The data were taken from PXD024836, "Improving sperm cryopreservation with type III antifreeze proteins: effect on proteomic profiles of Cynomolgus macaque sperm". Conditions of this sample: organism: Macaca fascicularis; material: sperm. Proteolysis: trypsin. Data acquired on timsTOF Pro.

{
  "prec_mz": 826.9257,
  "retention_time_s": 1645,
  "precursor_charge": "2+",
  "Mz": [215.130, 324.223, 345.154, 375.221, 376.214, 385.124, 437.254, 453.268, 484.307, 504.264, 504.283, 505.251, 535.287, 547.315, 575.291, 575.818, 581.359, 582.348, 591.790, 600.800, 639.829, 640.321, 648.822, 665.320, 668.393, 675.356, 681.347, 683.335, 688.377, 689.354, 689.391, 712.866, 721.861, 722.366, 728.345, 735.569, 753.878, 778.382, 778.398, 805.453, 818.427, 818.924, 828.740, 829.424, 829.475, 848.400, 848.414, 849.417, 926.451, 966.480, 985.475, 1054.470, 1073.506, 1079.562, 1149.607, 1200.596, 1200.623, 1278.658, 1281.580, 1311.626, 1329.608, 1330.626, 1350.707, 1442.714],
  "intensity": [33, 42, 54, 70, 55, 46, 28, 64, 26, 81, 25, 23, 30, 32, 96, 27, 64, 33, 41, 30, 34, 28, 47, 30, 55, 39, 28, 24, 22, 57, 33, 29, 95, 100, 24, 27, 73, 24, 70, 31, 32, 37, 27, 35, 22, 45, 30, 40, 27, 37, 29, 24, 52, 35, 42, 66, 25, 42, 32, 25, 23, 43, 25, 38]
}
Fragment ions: 375.221: y3+, 504.264: y4+, 575.291: y5+, 688.377: y6+, 848.414: y7+, 985.475: y8+, 1200.596: y10+, 600.800: y10++, 665.320: y11++, 1442.714: y12+, 721.861: y12++, 778.398: y13++, 324.223: b3+, 453.268: b4+, 581.359: b5+, 668.393: b6+, 805.453: b7+, 1149.607: b10+, 1278.658: b11+, 639.829: b11++, 689.354: b12++, 753.878: b13++, 591.790: y10-H2O++, 1311.626: y11-H2O+, 712.866: y12-H2O++, 818.427: prec-NH3++, 345.154: internal C(cam)IA, 385.124: internal SHC(cam), 484.307: internal LLEK, 722.366: y12++ 13C, 818.924: prec-NH3++ 13C
Candidate: PLLEKSHC(cam)IAEVEK
ID confidence: 99%
Close rivals: none close
Calculated mass: 1651.8603 Da
Intensity explained: 60%
Bond coverage: 13 of 13
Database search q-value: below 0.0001
Neutral mass: 1651.837 Da